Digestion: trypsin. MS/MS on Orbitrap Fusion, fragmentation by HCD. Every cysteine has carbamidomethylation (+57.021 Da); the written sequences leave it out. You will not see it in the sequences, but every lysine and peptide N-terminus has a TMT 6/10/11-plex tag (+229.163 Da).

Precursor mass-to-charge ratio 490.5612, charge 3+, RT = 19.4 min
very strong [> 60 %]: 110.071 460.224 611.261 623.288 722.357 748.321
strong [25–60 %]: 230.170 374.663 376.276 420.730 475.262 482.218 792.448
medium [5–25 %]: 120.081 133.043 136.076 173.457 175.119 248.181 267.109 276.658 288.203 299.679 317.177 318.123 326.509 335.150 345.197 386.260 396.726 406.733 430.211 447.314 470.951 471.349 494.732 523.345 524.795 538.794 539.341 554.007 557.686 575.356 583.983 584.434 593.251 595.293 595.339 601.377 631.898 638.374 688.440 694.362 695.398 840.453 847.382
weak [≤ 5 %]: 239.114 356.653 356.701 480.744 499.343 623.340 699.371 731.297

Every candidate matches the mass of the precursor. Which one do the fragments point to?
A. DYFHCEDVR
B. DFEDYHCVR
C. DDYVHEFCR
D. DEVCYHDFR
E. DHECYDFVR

DDYVHEFCR, option C. Compare the matched b and y ions: 2 for A, 2 for B, 13 for C, 2 for D and 2 for E.

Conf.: 99%
Fragment ions:
* 110.071 = Imm-H
* 120.081 = Imm-F
* 133.043 = Imm-C(cam)
* 136.076 = Imm-Y
* 175.119 = y1+
* 230.170 = whole tag
* 239.114 = int(HE-CO)
* 267.109 = int(HE)
* 318.123 = y2-NH3+
* 335.150 = y2+
* 345.197 = b1+
* 374.663 = y5++
* 430.211 = b5++
* 460.224 = b2+
* 482.218 = y3+
* 494.732 = b6++
* 593.251 = y4-H2O+
* 595.293 = a3+
* 611.261 = y4+
* 623.288 = b3+
* 694.362 = a4+
* 722.357 = b4+
* 731.297 = y5-NH3+
* 748.321 = y5+
* 847.382 = y6+